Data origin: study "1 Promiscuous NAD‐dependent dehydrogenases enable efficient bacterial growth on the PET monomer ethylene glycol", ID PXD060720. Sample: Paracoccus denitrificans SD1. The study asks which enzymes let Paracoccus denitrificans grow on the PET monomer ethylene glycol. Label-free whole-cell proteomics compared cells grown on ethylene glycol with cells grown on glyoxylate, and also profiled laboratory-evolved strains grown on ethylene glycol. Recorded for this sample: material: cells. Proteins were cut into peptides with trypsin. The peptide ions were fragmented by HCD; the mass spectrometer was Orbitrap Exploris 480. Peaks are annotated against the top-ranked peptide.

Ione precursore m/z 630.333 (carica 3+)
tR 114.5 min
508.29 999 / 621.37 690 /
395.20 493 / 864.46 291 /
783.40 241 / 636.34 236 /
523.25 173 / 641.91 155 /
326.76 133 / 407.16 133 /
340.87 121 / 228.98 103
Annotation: 395.20 -> y3+, 508.29 -> y4+, 621.37 -> y5+, 864.46 -> y7+, 523.25 -> b5+, 636.34 -> b6+, 783.40 -> b7+, 407.16 -> b4-NH3+
Peptide: DPNPVIFLENEILYGR
Match confidence: highly likely, 90%
Modifications: none | Molecular formula: C87H133N21O26 | Monoisotopic mass: 1887.9731 Da | Bonds covered: 7 of 15 | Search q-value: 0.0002 | Protein match: Pyruvate dehydrogenase E1 component subunit beta (Pden_3891, A1B8W3) | Residues the ladder does not order: D1-V5, L8-E9, N10-E11, Y14-R16